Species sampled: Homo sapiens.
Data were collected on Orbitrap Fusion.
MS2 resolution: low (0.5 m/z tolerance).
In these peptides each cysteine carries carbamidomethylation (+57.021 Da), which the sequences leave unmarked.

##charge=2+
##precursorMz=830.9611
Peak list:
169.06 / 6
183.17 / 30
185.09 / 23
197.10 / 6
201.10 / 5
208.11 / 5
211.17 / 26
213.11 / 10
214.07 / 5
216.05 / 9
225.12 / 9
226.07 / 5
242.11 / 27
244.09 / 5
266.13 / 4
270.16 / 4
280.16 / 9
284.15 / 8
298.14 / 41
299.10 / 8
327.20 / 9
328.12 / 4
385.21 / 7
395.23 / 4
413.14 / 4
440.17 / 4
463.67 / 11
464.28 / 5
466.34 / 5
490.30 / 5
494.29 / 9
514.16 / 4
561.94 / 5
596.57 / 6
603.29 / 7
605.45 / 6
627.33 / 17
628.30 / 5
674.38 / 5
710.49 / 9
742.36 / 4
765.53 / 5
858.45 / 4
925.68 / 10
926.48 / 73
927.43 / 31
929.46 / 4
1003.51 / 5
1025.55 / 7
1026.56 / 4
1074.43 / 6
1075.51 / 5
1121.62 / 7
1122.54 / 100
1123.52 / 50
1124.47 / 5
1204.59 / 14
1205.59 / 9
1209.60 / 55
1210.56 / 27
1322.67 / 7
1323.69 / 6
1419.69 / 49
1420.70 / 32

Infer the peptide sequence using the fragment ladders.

Precursor m/z 830.9611, charge 2+, neutral mass 1659.908 Da.

y ions, from the C-terminus, starting at water plus a proton (19.018):
y ion 185.09: +166.07 = a gap, left open
y ion 385.21: +200.12 = tentatively A + E, or L/I + S, or T + V, order unknown
y ion 514.16: +128.95 = E
y ion 627.33: +113.17 = L/I
y ion 742.36: +115.03 = D
y ion 926.48: +184.12 = tentatively A + L/I, or P + S, order unknown
y ion 1025.55: +99.07 = V
y ion 1122.54: +96.99 = P
y ion 1209.60: +87.06 = S
y ion 1322.67: +113.07 = L/I
y ion 1419.69: +97.02 = P
Subtract the last y ion from the whole peptide (MH+): 241.22 = tentatively K/Q + L/I, order unknown

So far the sequence reads (241.22 Da)PLSPV(184.12 Da)DLE(200.12 Da)(166.07 Da), with masses in place of the unread parts. L = Leu or Ile.

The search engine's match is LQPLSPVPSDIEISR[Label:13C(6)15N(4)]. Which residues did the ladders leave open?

Gap 241.22 -> LQ (241.143)
Gap 184.12 -> PS (184.085)
Gap 200.12 -> IS (200.116)
Gap 166.07 -> R[Label:13C(6)15N(4)] (166.109)
The whole peptide comes to 1659.907 Da, against 1659.908 measured.

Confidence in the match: secure, 99%
Labelled peaks: 185.09 -> y1 | 385.21 -> y3 | 514.16 -> y4 | 627.33 -> y5 | 742.36 -> y6 | 926.48 -> y8 | 463.67 -> y8^2 | 1025.55 -> y9 | 1122.54 -> y10 | 561.94 -> y10^2 | 1209.60 -> y11 | 605.45 -> y11^2 | 1322.67 -> y12 | 1419.69 -> y13 | 710.49 -> y13^2 | 242.11 -> b2 | 225.12 -> b2-17 | 628.30 -> y5 M+1 | 927.43 -> y8 M+1 | 1026.56 -> y9 M+1 | 1123.52 -> y10 M+1 | 1210.56 -> y11 M+1 | 1323.69 -> y12 M+1 | 1420.70 -> y13 M+1